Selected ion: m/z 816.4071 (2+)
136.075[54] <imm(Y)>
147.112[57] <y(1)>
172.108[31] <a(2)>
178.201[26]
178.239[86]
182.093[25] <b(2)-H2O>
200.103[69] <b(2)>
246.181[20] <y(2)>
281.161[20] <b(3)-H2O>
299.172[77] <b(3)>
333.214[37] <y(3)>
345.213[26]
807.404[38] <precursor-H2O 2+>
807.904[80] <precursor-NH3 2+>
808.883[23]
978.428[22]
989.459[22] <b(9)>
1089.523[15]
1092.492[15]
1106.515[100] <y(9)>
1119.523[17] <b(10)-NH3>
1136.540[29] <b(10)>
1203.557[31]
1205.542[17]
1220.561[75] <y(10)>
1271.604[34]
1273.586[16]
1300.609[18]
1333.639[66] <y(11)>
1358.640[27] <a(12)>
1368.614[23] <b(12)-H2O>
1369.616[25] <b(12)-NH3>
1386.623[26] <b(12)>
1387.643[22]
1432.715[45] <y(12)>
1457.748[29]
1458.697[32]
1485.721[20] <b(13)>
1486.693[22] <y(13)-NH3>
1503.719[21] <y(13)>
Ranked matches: {"QAVINPENTFYSVK and a sodium ion in place of a proton (+21.982 Da), position not fixed by the fragments": "90%"}
Neutral mass: 1630.800 Da

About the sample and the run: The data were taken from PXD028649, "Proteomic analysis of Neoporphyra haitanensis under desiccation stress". Sample from Pyropia haitanensis. Conditions of this sample: material: thalli; treatment: desiccation to 5% relative water content. The digesting enzyme was trypsin. Recorded with HCD fragmentation (instrument: Orbitrap Fusion Lumos).